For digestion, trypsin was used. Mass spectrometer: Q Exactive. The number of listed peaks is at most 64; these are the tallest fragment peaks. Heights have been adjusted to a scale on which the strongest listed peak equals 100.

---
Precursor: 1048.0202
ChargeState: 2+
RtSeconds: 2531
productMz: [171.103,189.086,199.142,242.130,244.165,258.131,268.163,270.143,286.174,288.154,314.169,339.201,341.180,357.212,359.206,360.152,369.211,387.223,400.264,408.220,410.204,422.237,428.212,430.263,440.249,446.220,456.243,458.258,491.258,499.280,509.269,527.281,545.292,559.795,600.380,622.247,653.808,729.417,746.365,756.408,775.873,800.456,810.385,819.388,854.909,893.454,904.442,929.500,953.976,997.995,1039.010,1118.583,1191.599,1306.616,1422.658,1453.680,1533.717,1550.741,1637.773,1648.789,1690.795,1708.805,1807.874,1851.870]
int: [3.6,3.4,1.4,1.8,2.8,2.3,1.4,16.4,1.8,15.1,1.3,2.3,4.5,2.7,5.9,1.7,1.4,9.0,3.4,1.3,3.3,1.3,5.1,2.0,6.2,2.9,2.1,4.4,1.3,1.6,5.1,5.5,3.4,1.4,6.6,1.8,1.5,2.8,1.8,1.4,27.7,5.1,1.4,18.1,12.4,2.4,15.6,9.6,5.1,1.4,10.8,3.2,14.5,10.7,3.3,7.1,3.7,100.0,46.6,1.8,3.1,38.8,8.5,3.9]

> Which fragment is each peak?
244.165 → y(2)
400.264 → y(3)
600.380 → y(5)
729.417 → y(6)
800.456 → y(7)
929.500 → y(8)
1191.599 → y(10)
1306.616 → y(11)
653.808 → y(11)++
1453.680 → y(12)
1550.741 → y(13)
775.873 → y(13)++
1637.773 → y(14)
819.388 → y(14)++
1708.805 → y(15)
854.909 → y(15)++
1807.874 → y(16)
953.976 → y(17)++
189.086 → b(2)
288.154 → b(3)
387.223 → b(4)
458.258 → b(5)
545.292 → b(6)
904.442 → b(9)
1851.870 → b(17)
1533.717 → y(13)-NH3
810.385 → y(14)-H2O++
1690.795 → y(15)-H2O
270.143 → b(3)-H2O
369.211 → b(4)-H2O
440.249 → b(5)-H2O
527.281 → b(6)-H2O
430.263 → a(5)
1039.010 → precursor-H2O++
199.142 → VV internal
268.163 → SVV-H2O internal
286.174 → SVV internal
357.212 → SVVA internal
360.152 → PFD internal
622.247 → PFDFD internal

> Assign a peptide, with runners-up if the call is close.
TSVVASPFDFDEAESLRPK, probability 0.99